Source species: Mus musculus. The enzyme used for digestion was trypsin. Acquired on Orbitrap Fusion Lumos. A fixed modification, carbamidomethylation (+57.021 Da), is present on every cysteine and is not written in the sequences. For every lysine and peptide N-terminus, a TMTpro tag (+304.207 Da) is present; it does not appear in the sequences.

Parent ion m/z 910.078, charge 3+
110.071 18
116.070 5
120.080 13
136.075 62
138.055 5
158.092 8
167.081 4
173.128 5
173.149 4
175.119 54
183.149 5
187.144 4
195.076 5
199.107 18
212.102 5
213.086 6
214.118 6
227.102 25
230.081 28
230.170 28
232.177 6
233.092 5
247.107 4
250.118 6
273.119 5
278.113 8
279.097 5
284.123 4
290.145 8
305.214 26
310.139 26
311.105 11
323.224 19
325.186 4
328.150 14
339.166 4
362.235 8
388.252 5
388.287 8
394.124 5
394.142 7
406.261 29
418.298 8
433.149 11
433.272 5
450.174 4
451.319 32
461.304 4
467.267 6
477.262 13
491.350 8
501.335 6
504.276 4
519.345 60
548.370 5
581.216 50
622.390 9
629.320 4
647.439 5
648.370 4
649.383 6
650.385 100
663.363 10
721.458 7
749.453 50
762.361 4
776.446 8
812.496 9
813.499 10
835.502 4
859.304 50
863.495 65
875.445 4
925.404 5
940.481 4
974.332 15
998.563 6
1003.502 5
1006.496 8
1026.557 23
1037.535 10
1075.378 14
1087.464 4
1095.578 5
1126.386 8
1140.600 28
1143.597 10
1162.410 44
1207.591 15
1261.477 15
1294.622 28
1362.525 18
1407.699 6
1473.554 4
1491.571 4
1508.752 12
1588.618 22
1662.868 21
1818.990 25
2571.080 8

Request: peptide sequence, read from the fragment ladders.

With a charge of 3+, the precursor at m/z 910.078 amounts to 2727.212 Da as a neutral molecule.

y ladder from the C-terminus, baseline water + proton = 19.018:
y1 175.119: +156.101 = R
y2 290.145: +115.026 = D
y3 450.174: +160.029 = C(+57.02)
y4 581.216: +131.042 = M
y6 859.304: +278.088 = a gap, perhaps D + Y, or M + M(+15.99)
y7 974.332: +115.028 = D
y8 1075.378: +101.046 = T
y9 1162.410: +87.032 = S
y10 1261.477: +99.067 = V
y11 1362.525: +101.048 = T
y12 1491.571: +129.046 = E
y13 1588.618: +97.047 = P
MH+ - last y ion: 1139.60 = an open gap

Reading the b ions from the N-terminus, with a proton (1.007) as the start:
b1 406.261: +405.254 = T with the terminal +304.21
b2 519.345: +113.084 = L/I
b3 650.385: +131.040 = M
b4 749.453: +99.068 = V
b5 863.495: +114.042 = N
b6 1026.557: +163.062 = Y
b7 1140.600: +114.043 = N

So far the sequence reads TLMVNYNPETVSTD[gap 278.088]MCDR, with masses in place of the unread parts. I and L are not distinguished.

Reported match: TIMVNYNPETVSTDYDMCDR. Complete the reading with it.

- YD: calculated 278.090, observed 278.088
The whole peptide comes to 2727.215 Da, against 2727.212 measured.

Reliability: confident
Fragment annotation: 175.12 y1, 290.15 y2, 450.17 y3, 581.22 y4, 859.30 y6, 974.33 y7, 1075.38 y8, 1162.41 y9, 1261.48 y10, 1362.53 y11, 1491.57 y12, 1588.62 y13, 406.26 b1, 519.35 b2, 650.39 b3, 749.45 b4, 863.50 b5, 1026.56 b6, 1140.60 b7, 158.09 y1-NH3, 273.12 y2-NH3, 433.15 y3-NH3, 1473.55 y12-H2O, 501.34 b2-H2O, 491.35 a2, 622.39 a3, 721.46 a4, 835.50 a5, 998.56 a6, 199.11 internal-PE-CO, 212.10 internal-NP, 214.12 internal-VN, 227.10 internal-PE, 250.12 internal-NY-CO, 278.11 internal-NY, 279.10 internal-DY, 310.14 internal-PET-H2O, 328.15 internal-PET, 394.12 internal-DYD, 136.08 imm Y, 305.21 intact tag